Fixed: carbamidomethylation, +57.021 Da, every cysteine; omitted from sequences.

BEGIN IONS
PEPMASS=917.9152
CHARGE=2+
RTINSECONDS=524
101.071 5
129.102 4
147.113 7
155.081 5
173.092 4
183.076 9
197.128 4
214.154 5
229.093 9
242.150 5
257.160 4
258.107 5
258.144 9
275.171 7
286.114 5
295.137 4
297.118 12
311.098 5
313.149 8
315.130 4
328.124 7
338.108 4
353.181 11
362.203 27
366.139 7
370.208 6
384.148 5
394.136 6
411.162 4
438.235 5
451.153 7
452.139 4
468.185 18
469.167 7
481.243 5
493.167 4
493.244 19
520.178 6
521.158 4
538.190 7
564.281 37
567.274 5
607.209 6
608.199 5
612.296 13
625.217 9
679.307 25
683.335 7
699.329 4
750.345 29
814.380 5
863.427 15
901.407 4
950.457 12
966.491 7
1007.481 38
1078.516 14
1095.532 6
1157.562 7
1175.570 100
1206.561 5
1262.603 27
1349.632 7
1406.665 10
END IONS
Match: EANNGSSPAGSLADAMSQK
Confidence: 0.99
Modifications: none
Theoretical neutral mass: 1833.8163 Da
Precursor error: -0.2 ppm
Explained intensity: 72%
Bond coverage: 16 of 18
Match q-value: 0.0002
Observed mass: 1833.816 Da
Stretches of unproven order: E1-N3
Peak labels: y1 at 147.113, y2 at 275.171, y3 at 362.203, y4 at 493.244, y5 at 564.281, y6 at 679.307, y7 at 750.345, y8 at 863.427, y9 at 950.457, y10 at 1007.481, y11 at 1078.516, y12 at 1175.570, y13 at 1262.603, y14 at 1349.632, y15 at 1406.665, b3 at 315.130, y1-H2O at 129.102, y2-H2O at 257.160, y2-NH3 at 258.144, y12-H2O at 1157.562, b2-H2O at 183.076, b3-H2O at 297.118, b4-H2O at 411.162, b5-H2O at 468.185, b5-NH3 at 469.167, a2 at 173.092, internal-NN at 229.093, internal-ADA at 258.107, internal-NNG at 286.114, internal-SPAG at 313.149, immonium Q at 101.071

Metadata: Sample details: material: cells. Digestion enzyme: trypsin. Instrument of acquisition: Orbitrap Fusion Lumos.